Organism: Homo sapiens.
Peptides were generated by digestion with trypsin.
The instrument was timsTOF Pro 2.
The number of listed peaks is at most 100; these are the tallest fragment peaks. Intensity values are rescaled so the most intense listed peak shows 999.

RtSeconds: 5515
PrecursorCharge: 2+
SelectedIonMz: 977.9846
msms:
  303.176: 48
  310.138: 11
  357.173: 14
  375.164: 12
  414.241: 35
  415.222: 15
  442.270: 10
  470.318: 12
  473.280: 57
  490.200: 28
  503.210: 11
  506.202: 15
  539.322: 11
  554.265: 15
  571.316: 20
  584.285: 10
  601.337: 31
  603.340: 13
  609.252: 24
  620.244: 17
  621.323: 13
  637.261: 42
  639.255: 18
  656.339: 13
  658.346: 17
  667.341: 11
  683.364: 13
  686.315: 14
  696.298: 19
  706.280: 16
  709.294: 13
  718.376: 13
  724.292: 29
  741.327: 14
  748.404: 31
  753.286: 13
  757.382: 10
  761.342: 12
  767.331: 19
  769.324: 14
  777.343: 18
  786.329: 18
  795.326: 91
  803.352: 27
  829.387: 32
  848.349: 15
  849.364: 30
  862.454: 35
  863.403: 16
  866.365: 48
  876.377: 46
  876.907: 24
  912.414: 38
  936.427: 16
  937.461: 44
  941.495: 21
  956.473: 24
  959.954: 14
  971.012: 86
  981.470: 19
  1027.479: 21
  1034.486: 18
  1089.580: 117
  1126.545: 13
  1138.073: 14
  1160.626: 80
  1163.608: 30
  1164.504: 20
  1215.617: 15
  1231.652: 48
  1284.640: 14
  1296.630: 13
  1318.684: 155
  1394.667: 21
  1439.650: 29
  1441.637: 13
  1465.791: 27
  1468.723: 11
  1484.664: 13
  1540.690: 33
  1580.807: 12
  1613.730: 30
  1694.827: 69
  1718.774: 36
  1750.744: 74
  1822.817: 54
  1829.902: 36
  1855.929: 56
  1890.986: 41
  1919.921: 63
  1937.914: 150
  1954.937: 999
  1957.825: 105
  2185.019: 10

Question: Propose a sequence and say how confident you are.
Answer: LM(+15.99)NDFSAALNNFQAVQR
Conf.: strong

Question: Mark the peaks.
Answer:
303.176,y2
375.164,b3
473.280,y4
490.200,b4
601.337,y5
620.244,b5-NH3
637.261,b5
696.298,a6
706.280,b6-H2O
724.292,b6
748.404,y6
767.331,a7
795.326,b7
848.349,b8-H2O
862.454,y7
866.365,b8
912.414,y16-H2O++
1089.580,y9
1160.626,y10
1231.652,y11
1318.684,y12
1694.827,y15
1954.937,precursor

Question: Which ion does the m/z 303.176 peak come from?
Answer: The peak at m/z 303.176 belongs to y2, i.e. the last 2 residues (QR), charge 1+.

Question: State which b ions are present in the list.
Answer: b3, b4, b5, b6, b7 and b8.

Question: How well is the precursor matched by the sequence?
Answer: m/z calculated: 977.9756. Resulting error: +9.2 ppm.